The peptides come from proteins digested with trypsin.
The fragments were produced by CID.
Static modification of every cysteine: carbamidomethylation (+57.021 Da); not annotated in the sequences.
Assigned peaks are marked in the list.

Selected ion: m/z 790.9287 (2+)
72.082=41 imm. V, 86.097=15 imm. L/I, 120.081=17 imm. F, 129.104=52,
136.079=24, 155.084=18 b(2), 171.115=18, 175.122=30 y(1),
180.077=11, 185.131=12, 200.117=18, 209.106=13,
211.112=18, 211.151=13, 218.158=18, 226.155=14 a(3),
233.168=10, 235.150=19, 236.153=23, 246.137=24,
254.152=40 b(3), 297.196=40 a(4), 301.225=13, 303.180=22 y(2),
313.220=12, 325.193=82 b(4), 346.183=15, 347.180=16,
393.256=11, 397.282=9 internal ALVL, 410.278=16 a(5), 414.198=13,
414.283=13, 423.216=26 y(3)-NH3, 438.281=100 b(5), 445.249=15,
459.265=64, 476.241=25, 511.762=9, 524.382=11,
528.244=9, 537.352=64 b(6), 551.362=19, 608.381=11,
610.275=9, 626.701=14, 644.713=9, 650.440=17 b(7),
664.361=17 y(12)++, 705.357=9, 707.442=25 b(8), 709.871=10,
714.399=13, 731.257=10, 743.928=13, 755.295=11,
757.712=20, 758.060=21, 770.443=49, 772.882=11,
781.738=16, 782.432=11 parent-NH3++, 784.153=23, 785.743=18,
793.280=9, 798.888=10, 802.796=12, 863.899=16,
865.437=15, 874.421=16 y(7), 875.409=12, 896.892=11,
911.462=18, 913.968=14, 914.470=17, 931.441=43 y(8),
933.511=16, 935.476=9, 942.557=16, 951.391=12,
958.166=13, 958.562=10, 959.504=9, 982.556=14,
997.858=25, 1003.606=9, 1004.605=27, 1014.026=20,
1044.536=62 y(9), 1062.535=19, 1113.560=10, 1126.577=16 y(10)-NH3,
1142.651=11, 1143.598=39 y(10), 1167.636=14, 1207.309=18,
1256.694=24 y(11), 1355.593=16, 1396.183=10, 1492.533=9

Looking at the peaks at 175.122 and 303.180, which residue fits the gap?
Observed 128.058, residue mass 128.059, matched to glutamine (Q).

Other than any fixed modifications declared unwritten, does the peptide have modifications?
No, nothing to report.

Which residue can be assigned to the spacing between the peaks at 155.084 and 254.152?
Gap of 99.068 observed, consistent with residue mass 99.068 for valine (V).

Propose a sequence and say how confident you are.
1. PGVALVLGFSEAHQR - 0.99